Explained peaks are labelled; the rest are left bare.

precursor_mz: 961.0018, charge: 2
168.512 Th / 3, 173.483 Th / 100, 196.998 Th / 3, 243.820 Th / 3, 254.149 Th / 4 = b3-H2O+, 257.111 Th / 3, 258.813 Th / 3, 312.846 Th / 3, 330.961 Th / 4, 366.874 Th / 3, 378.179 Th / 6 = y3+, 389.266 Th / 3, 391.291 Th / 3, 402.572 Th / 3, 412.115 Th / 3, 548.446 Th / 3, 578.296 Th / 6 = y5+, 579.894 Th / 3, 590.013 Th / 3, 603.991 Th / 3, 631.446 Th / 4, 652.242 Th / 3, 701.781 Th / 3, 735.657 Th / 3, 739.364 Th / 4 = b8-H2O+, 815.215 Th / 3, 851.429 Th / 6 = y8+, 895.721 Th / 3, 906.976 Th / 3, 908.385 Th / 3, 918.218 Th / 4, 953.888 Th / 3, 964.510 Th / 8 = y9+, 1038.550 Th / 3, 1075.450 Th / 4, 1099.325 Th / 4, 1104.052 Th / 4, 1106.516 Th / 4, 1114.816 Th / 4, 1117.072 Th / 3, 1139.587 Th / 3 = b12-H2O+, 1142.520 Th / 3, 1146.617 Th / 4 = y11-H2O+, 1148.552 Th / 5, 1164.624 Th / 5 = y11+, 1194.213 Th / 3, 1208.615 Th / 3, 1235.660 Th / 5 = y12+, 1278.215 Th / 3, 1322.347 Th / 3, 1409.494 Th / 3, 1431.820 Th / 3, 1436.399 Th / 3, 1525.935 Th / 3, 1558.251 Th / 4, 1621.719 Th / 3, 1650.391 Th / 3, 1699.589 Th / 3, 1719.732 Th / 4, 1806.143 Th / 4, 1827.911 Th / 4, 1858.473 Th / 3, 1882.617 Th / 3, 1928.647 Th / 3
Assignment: GTIDGELATVISSVSLAC[Carbamidomethyl]K (confidence 0.90)
PTMs: carbamidomethylation on C18
Formula: C81H141N21O30S
Precursor error: +0.9 ppm
Matched intensity: 15%
Bond coverage: 6 of 18
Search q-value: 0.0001
Protein's organism: Chlamydomonas reinhardtii
Order not fixed by the main ion series: G1-L7, T9-V10, S12-V14, S15-L16, A17-K19

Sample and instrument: Sampled organism(s): Chlamydomonas reinhardtii. Experimental condition: material: soluble secretome of mating gametes; extract: SDS-PAGE gel slice, tryptic digest. Cleavage enzyme: trypsin. Fragmentation by HCD; spectra measured on Orbitrap Fusion.